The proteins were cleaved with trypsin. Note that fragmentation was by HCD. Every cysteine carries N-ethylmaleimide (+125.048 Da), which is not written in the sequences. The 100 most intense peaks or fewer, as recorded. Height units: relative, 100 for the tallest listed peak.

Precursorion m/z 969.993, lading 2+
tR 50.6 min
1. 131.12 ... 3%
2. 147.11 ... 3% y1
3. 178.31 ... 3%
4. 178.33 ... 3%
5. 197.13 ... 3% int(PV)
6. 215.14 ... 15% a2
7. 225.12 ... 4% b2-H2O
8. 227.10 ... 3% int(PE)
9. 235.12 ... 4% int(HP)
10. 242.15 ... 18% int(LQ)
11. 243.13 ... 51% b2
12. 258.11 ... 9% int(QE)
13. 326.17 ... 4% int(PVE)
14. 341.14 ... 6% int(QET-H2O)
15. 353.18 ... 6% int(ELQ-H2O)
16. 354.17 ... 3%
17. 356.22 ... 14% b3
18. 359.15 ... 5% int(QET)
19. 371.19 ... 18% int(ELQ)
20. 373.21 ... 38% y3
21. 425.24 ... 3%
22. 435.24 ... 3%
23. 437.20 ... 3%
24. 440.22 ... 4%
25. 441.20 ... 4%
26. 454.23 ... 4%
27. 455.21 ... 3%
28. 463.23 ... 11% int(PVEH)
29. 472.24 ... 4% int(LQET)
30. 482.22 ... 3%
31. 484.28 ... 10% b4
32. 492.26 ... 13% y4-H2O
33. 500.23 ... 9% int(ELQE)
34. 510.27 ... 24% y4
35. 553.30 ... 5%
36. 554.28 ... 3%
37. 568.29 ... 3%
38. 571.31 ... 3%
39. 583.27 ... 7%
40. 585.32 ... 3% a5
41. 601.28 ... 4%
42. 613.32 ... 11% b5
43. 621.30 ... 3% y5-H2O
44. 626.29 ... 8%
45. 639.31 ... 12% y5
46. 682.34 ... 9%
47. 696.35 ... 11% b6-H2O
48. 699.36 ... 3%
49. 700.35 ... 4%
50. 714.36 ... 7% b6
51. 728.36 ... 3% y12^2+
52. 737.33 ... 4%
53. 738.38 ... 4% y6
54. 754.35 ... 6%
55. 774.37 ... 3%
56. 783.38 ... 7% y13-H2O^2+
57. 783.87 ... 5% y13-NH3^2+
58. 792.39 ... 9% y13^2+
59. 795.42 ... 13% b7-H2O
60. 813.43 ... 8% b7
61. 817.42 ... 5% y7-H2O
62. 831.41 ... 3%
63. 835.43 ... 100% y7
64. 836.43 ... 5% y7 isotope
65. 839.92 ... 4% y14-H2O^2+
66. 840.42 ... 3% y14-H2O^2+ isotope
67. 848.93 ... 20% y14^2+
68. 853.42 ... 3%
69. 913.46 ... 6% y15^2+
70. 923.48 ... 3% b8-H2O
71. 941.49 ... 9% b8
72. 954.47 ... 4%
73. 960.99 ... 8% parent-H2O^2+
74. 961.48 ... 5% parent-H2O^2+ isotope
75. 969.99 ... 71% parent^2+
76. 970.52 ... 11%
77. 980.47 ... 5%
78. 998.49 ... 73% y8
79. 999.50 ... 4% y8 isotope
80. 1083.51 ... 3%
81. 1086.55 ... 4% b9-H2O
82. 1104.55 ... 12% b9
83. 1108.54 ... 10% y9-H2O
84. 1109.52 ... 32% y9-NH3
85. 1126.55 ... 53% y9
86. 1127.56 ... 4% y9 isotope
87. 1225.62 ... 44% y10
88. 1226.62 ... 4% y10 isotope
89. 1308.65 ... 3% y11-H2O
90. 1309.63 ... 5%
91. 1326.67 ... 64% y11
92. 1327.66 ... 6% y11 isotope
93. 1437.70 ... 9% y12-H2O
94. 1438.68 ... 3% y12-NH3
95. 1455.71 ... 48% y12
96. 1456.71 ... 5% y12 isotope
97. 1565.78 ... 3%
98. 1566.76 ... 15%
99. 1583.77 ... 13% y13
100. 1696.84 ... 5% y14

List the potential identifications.
IELQETVQYPVEHPEK
Estimated probability: 0.99

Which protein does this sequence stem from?
RHTO0S01e14246g1_1 (RHTO0S_01e14246g, A0A061AEV6, Rhodotorula toruloides), residues 489 to 504; number of other genes with the same peptide: 2.

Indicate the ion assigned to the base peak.
mz=835.43; ion=y7; description=the last 7 residues (PVEHPEK), charge 1+

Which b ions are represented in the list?
b2, b3, b4, b5, b6, b7, b8 and b9.